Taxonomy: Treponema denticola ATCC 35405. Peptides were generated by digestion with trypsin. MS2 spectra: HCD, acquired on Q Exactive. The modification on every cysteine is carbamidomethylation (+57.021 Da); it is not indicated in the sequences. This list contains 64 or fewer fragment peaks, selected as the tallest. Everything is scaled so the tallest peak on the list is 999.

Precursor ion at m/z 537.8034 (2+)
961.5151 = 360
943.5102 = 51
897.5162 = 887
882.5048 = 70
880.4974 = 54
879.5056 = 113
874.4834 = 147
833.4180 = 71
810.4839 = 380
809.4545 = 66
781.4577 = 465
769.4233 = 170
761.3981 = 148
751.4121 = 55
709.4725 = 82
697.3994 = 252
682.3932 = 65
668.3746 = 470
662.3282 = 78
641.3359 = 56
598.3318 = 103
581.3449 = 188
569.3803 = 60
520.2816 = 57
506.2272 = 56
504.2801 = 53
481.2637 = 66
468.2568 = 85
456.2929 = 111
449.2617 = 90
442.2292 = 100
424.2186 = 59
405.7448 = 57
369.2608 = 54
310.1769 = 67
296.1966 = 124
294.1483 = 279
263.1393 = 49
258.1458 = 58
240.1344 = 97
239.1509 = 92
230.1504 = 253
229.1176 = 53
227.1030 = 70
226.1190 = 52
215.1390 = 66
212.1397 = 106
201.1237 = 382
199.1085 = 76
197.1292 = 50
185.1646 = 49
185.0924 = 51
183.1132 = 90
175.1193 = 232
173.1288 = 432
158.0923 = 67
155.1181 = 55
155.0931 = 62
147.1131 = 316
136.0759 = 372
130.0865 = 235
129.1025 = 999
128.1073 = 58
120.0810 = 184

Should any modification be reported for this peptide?
Yes, it carries oxidation on M8.

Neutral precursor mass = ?
1073.592 Da, the result of (m/z minus 1.00728) times 2.

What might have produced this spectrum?
ISLVRPDM(ox)K
Probability: 99%

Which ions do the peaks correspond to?
y1-H2O 129.1025
y8-CH4SO 897.5162
b7 781.4577
a2 173.1288
b2 201.1237
y7-CH4SO 810.4839
y8 961.5151
y1 147.1131
y2 294.1483
y2-CH4SO 230.1504
y6-CH4SO 697.3994
y1-NH3 130.0865
y6 761.3981
y7 874.4834
b3-H2O 296.1966
int(SLVR) 456.2929
y5-CH4SO 598.3318
y4-CH4SO 442.2292
y8-CH4SO++ 449.2617
b2-H2O 183.1132
int(VRPD) 468.2568
y5 662.3282
y8++ 481.2637
b5 569.3803
y4 506.2272
int(LVR) 369.2608
y8-H2O 943.5102

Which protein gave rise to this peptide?
Pyruvate, phosphate dikinase (TDE_0844, Q73PF5), residues 453 to 461.

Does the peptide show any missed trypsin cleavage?
Zero missed sites.

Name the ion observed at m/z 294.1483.
m/z 294.1483 is labelled y2, which refers to the last 2 residues (MK), charge 1+.

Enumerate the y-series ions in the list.
y1, y2, y4, y5, y6, y7 and y8.